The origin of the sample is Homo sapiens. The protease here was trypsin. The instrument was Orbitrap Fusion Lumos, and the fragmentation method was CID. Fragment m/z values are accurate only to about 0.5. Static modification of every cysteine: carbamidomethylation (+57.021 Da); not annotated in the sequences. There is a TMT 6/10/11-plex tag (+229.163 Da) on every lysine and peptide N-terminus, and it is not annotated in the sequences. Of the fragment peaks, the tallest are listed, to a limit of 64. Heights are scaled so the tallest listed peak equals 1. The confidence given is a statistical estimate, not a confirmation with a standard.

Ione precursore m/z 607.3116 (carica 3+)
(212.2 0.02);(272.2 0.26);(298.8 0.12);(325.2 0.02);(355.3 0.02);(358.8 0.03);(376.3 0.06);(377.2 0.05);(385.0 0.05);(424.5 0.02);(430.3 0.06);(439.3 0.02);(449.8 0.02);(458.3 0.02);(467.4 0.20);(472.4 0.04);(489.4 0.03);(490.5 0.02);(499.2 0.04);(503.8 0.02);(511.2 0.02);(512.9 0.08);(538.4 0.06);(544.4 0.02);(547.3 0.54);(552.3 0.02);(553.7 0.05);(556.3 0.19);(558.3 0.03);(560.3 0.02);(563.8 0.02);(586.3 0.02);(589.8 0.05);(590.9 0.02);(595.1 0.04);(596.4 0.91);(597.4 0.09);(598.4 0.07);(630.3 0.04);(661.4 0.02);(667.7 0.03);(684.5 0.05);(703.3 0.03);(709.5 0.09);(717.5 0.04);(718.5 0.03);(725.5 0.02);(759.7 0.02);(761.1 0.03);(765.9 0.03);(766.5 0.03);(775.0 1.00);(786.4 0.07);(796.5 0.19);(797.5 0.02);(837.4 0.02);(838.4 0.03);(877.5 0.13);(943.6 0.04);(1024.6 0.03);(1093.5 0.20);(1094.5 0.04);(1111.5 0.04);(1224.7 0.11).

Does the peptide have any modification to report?
None.

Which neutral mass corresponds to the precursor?
1818.913 Da, calculated as (m/z − 1.00728) × 3.

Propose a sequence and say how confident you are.
GDLDSCFSLPNIPR, probability 99%

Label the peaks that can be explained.
272.2 y2; 596.4 y5; 298.8 y5(2+); 709.5 y6; 355.3 y6(2+); 796.5 y7; 943.6 y8; 472.4 y8(2+); 630.3 b4; 717.5 b5; 877.5 b6; 1024.6 b7; 512.9 b7(2+); 1111.5 b8; 556.3 b8(2+); 1224.7 b9; 661.4 b10(2+); 775.0 b12(2+); 503.8 b7-H2O(2+); 1093.5 b8-H2O; 547.3 b8-H2O(2+); 597.4 y5+i; 797.5 y7+i; 1094.5 b8-H2O+i

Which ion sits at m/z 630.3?
For m/z 630.3, the assignment is b4: the first 4 residues (GDLD), charge 1+.

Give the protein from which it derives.
DENN domain-containing protein 1C (DENND1C, Q8IV53), residues 589 to 602.